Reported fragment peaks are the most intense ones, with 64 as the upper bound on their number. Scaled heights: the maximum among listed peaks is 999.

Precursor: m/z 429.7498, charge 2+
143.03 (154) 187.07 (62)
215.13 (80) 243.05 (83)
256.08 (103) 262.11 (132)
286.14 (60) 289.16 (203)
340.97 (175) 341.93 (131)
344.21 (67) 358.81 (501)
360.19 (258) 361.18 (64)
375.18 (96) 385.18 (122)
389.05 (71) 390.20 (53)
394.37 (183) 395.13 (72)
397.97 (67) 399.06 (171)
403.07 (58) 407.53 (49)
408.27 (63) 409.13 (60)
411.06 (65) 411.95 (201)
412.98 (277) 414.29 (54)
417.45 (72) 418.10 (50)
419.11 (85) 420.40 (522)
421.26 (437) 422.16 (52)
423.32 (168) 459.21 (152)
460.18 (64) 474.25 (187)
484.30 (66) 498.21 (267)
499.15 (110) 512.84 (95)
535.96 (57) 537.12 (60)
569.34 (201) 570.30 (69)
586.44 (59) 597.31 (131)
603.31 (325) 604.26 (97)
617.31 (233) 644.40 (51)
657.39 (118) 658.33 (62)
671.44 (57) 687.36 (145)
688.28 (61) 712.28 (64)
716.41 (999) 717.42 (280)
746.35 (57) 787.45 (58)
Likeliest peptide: AALEVLDK
Probability: 99%
Not ruled out: -
Mods: none
Theoretical neutral mass: 857.4858 Da
Bonds covered: 7 of 7
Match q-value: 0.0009
Precursor neutral mass: 857.485 Da
Annotated peaks: 262.11 -> y2, 375.18 -> y3, 474.25 -> y4, 603.31 -> y5, 716.41 -> y6, 358.81 -> y6++, 787.45 -> y7, 394.37 -> y7++, 143.03 -> b2, 256.08 -> b3, 385.18 -> b4, 484.30 -> b5, 597.31 -> b6, 712.28 -> b7, 569.34 -> a6, 420.40 -> p-H2O++, 604.26 -> y5 iso1, 717.42 -> y6 iso1

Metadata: Protein cleavage by trypsin. Fragmentation: CID. MS2 resolution: low (0.5 m/z tolerance).